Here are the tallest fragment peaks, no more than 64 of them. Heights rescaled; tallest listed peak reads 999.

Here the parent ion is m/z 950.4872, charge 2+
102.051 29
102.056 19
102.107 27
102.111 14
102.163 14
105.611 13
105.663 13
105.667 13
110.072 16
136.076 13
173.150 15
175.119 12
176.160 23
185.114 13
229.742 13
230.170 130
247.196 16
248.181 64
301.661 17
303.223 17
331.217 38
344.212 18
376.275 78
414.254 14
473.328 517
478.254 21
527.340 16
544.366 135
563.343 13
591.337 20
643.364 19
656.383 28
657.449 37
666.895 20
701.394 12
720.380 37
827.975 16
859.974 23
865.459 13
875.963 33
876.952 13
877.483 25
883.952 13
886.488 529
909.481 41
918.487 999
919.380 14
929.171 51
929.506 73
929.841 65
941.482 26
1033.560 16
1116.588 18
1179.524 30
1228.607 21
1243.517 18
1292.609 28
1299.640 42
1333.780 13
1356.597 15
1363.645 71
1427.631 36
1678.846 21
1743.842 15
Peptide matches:
#1 (tmt)-TM(ox)LEM(ox)C(cam)SEIAPK(tmt) [high]
Formula: C74[13C]8H140N16[15N]2O26S3
Theoretical neutral mass: 1898.9557 Da
Mass error: +2.2 ppm
Matched intensity: 63%
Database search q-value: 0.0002
Species: Oceanidesulfovibrio marinus
Measured neutral mass: 1898.960 Da
Annotated peaks: {"E immonium": 102.056, "intact tag": 230.170, "a1": 303.223, "b1": 331.217, "y1": 376.275, "b2-CH4SO": 414.254, "y2": 473.328, "b2": 478.254, "y3-NH3": 527.340, "y3": 544.366, "a3": 563.343, "b3": 591.337, "b4-CH4SO": 656.383, "y4": 657.449, "b4": 720.380, "precursor-CH4SO++": 918.487, "precursor-H2O++": 941.482, "y7": 1033.560, "y8-CH4SO": 1116.588, "b8-CH4SO": 1179.524, "b8": 1243.517, "y9-NH3": 1292.609, "b9": 1356.597, "b10-CH4SO": 1363.645, "b10": 1427.631}

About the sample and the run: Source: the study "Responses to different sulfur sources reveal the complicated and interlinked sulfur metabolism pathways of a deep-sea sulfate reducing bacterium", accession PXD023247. Sample species: Oceanidesulfovibrio marinus. The proteins underwent trypsin digestion. The measurements used Q Exactive Plus as the mass spectrometer and HCD for fragmentation.